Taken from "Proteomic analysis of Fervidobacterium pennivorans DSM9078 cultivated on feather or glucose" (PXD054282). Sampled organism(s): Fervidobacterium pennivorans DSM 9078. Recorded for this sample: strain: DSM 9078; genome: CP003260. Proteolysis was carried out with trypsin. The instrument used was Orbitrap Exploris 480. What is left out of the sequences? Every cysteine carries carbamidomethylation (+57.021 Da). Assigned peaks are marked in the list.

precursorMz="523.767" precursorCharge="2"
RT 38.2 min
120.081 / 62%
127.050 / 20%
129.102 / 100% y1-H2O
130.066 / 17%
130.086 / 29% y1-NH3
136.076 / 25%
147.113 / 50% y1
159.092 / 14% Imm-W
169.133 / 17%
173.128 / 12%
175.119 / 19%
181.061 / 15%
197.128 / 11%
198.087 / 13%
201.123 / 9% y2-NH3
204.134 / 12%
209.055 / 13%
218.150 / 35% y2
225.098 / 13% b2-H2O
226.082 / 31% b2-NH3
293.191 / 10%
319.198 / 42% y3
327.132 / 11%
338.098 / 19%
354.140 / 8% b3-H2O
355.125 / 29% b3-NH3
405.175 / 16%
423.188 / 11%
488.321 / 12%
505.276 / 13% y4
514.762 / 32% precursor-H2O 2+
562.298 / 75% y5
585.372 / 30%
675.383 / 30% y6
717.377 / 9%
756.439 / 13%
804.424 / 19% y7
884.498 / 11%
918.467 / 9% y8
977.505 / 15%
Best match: QNELGWTAK
ID confidence: 99%
Could also be: none close
Modifications: none
Formula: C46H71N13O15
Explained intensity: 58%
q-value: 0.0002
Protein: DNA ligase (ligA, H9UB41)
Likely also present: GDFTEHQGNPSLLR (3+), giving 175.119 y1; 488.321 y4; 585.372 y5; 756.439 y7; 884.498 y8